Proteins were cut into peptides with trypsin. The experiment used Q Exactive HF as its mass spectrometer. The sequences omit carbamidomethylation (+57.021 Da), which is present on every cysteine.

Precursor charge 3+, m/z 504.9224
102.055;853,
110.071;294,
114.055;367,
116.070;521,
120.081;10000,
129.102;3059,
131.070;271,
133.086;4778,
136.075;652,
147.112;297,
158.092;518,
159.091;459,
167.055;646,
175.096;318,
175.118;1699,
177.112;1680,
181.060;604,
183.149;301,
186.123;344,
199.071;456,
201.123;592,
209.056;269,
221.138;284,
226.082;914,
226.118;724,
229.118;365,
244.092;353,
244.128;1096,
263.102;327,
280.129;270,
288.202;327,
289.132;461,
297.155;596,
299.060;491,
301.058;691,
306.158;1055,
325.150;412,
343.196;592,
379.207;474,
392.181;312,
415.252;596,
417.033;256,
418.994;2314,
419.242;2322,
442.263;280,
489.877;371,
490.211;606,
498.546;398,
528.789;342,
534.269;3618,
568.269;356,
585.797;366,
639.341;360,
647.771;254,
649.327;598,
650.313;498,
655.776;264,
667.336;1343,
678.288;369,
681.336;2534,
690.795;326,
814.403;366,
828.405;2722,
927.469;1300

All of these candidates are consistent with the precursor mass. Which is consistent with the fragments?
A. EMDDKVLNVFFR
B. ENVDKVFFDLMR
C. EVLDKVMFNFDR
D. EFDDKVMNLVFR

B fits best.

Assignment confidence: 99%
Matched peaks: a1+ at 102.055 | immonium F at 120.081 | y1-NH3+ at 158.092 | y1+ at 175.118 | internal-DL-CO at 201.123 | b2-H2O+ at 226.082 | internal-DL at 229.118 | b2+ at 244.092 | internal-DK at 244.128 | internal-FD at 263.102 | y2-NH3+ at 289.132 | y2+ at 306.158 | b3-H2O+ at 325.150 | internal-VDK at 343.196 | y3+ at 419.242 | internal-VDKV at 442.263 | y4+ at 534.269 | b5-H2O+ at 568.269 | y9++ at 585.797 | b6-H2O+ at 667.336 | y5+ at 681.336 | b7-H2O+ at 814.403 | y6+ at 828.405 | y7+ at 927.469